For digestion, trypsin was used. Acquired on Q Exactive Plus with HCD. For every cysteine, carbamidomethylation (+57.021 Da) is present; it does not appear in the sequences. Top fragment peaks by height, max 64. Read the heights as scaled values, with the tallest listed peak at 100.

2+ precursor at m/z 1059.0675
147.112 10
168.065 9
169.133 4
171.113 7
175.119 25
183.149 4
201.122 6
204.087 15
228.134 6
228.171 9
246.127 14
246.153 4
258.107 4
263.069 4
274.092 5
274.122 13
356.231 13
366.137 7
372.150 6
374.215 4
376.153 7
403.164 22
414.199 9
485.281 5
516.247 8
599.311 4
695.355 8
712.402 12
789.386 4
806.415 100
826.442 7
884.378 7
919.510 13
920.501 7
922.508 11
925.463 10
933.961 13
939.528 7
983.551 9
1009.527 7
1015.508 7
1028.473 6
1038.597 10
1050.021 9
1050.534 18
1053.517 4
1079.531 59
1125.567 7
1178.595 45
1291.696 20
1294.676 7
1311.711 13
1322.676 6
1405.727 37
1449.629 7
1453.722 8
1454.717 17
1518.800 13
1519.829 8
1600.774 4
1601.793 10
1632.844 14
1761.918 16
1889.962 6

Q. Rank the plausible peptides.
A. VKQENLNLVCIPTSFQAR
Probability: 99%

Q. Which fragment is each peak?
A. 175.119 y1 | 228.134 int(NL) | 228.171 b2 | 246.153 y2 | 258.107 int(QE) | 356.231 b3 | 372.150 int(QEN) | 374.215 y3 | 485.281 b4 | 599.311 b5 | 712.402 b6 | 789.386 y7-NH3 | 806.415 y7 | 826.442 b7 | 919.510 y8 | 922.508 b8-NH3 | 939.528 b8 | 1009.527 y17^2 | 1038.597 b9 | 1050.534 prec-NH3^2 | 1079.531 y9 | 1178.595 y10 | 1291.696 y11 | 1294.676 b11-NH3 | 1311.711 b11 | 1405.727 y12 | 1518.800 y13 | 1632.844 y14 | 1761.918 y15 | 1889.962 y16
Likely also present: CLELFSELAEDKENYKK, 2+, precursor 1058.52. Ions: 147.112 y1 | 274.122 b2 | 403.164 b3 | 516.247 b4 | 1053.517 y8 | 1453.722 y12